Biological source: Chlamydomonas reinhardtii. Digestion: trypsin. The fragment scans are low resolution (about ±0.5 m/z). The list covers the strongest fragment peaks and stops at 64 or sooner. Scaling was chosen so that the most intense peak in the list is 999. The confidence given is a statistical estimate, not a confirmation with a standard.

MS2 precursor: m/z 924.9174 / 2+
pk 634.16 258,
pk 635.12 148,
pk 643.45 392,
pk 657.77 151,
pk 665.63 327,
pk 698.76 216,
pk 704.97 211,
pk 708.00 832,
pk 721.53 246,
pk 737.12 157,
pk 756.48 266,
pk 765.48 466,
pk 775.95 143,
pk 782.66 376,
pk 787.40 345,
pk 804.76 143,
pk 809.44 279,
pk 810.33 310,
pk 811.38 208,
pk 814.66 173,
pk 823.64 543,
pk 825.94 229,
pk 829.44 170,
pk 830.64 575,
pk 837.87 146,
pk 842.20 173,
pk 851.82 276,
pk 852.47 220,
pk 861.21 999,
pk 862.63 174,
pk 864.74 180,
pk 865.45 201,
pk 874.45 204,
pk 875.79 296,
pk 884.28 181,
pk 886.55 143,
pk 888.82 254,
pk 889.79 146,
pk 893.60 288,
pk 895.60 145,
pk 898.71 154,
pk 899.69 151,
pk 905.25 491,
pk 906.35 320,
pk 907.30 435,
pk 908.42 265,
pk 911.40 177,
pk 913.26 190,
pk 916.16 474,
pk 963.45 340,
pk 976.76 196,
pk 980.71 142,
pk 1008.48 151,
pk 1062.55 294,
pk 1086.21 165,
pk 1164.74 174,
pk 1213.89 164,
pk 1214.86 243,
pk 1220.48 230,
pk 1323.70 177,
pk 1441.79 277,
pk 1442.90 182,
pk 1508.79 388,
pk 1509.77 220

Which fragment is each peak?
y13 2+ (643.45) | y14 2+ (708.00) | y15 2+ (765.48) | y9 (787.40) | y10 (886.55) | precursor-H2O 2+ (916.16) | b8 (963.45) | b9 (1062.55) | b12 (1323.70) | b15 (1508.79) | b15 M+1 (1509.77)

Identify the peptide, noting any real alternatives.
* GFDDERNEVGGFGGAHGK: 0.99

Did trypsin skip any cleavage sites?
Total missed: 1 (after R6).

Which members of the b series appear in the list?
b8, b9, b12 and b15.

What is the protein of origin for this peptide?
Histone-binding protein RBBP4-like N-terminal domain-containing protein (CHLRE_12g523200v5, A8J5R1), residues 98 to 115.

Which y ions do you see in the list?
y9, y10, y13, y14 and y15.